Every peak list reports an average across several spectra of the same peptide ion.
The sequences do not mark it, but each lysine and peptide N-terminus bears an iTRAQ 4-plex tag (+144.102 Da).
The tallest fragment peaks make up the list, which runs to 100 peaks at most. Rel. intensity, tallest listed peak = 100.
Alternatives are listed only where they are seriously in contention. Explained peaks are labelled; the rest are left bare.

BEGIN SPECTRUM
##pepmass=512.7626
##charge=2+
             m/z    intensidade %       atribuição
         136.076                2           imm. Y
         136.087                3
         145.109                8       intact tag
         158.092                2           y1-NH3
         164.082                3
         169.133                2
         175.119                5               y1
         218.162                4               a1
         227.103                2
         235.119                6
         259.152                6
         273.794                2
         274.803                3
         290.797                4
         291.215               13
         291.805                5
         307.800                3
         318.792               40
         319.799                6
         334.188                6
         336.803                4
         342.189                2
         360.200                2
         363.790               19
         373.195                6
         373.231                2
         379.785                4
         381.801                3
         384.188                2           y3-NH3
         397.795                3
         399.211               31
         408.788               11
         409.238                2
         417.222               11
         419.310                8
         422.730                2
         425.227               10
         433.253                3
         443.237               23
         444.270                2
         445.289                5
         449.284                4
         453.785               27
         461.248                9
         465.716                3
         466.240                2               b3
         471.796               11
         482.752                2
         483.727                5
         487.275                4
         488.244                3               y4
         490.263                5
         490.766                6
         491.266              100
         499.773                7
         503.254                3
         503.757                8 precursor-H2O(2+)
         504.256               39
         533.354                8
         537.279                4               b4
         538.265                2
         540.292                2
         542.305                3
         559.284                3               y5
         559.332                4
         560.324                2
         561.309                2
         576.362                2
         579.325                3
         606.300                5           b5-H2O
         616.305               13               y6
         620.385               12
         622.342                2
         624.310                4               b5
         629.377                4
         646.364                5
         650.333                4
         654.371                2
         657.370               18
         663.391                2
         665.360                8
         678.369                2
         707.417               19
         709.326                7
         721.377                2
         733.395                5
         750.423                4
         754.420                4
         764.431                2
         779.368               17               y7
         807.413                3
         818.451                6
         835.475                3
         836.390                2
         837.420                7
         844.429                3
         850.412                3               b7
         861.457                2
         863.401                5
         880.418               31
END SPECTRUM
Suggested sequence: TYGASPER, probability 0.99
Intensity explained: 11%
Bond coverage: 6 of 7
Order not fixed by the main ion series: P6-E7

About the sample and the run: In terms of species, the sample is from Plasmodium falciparum. The method of fragmentation was HCD.